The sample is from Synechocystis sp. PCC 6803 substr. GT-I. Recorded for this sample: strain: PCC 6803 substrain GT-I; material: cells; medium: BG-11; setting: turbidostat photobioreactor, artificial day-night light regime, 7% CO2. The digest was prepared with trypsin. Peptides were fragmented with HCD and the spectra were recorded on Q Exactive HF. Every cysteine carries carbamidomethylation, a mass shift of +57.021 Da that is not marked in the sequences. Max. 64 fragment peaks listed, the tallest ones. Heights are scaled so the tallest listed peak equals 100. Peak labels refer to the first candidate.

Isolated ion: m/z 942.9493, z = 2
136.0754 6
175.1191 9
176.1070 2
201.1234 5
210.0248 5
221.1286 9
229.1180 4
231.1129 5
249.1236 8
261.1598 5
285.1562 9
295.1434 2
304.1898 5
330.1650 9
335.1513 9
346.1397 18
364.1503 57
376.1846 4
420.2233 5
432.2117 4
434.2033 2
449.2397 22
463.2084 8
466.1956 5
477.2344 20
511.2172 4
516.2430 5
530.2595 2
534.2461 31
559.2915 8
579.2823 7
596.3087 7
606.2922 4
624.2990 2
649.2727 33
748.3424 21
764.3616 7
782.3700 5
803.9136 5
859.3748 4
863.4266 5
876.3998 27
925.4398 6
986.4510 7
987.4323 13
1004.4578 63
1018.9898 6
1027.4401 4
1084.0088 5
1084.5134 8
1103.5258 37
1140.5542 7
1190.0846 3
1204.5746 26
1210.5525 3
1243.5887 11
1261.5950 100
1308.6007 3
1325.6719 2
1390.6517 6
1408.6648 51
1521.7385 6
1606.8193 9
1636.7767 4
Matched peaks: 175.1191 y1 +R; 335.1513 y2 +C; 463.2084 y3 +Q; 534.2461 y4 +A; 649.2727 y5 +D; 748.3424 y6 +V; 876.3998 y7 +Q; 1004.4578 y8 +Q; 1103.5258 y9 +V; 1204.5746 y10 +T; 1261.5950 y11 +G; 1408.6648 y12 +F; 1521.7385 y13 +L; 1636.7767 y14 +D; 249.1236 b2 +FT; 364.1503 b3 +D; 477.2344 b4 +L; 624.2990 b5 +F; 782.3700 b7 +GT; 859.3748 y7-NH3; 986.4510 y8-H2O; 987.4323 y8-NH3; 1243.5887 y11-H2O; 1390.6517 y12-H2O; 231.1129 b2-H2O; 346.1397 b3-H2O; 606.2922 b5-H2O; 764.3616 b7-H2O; 863.4266 b8-H2O; 221.1286 a2; 449.2397 a4; 596.3087 a5; 201.1234 int. TV; 229.1180 int. DL; 261.1598 int. LF; 330.1650 int. TDL; 376.1846 int. DLF
Top candidate: FTDLFGTVQQVDAQCR
Estimated confidence: confident
Calculated mass: 1883.8836 Da; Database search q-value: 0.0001; Source protein: Biliverdin reductase (bvdR, P72782); Position in protein: 189-204; Taxon: Synechocystis sp.; Measured neutral mass: 1883.884 Da